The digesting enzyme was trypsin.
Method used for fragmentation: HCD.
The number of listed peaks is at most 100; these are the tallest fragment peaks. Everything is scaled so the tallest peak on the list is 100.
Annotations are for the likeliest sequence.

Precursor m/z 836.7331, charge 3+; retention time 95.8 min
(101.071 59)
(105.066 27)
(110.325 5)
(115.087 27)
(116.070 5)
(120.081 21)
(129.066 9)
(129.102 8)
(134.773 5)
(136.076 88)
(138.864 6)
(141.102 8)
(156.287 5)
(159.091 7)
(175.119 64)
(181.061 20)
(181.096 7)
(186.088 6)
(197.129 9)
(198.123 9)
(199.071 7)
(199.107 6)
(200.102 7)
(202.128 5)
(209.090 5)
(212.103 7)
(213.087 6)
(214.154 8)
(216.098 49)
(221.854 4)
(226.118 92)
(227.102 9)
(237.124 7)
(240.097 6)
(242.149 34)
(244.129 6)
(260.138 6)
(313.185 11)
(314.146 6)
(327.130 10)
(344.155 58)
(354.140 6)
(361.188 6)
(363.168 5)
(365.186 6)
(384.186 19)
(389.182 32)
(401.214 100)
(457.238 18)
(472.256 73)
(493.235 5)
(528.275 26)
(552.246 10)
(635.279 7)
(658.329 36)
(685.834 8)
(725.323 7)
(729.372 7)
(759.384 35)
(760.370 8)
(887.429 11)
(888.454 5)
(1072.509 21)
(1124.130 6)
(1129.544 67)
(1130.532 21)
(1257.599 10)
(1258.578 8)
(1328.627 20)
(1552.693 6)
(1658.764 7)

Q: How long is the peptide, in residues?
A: Residues: 22.

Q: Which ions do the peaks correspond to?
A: 175.12 y1 | 401.21 y3 | 472.26 y4 | 658.33 y5 | 759.38 y6 | 887.43 y7 | 1072.51 y9 | 1129.54 y10 | 1257.60 y11 | 1328.63 y12 | 216.10 b2 | 344.16 b3 | 457.24 b4 | 528.28 b5 | 384.19 y3-17 | 199.07 b2-17 | 327.13 b3-17 | 186.09 internal QG | 198.12 internal PQ-28 | 199.11 internal PE-28 | 200.10 internal AQ | 209.09 internal PE-18 | 214.15 internal QL-28 | 226.12 internal PQ | 227.10 internal PE | 242.15 internal QL | 313.19 internal QLA | 314.15 internal GQQ | 363.17 internal YAQ | 389.18 internal PQY | 101.07 Q immonium | 136.08 Y immonium | 159.09 W immonium

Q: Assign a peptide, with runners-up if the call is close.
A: SQQLAPQYTYAQGGQQTWAPER 99%

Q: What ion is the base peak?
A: The peak at m/z 401.214 comes from y3, that is, the last 3 residues (PER), charge 1+.

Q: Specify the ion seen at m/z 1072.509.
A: m/z 1072.509: y9, the last 9 residues (GQQTWAPER), charge 1+.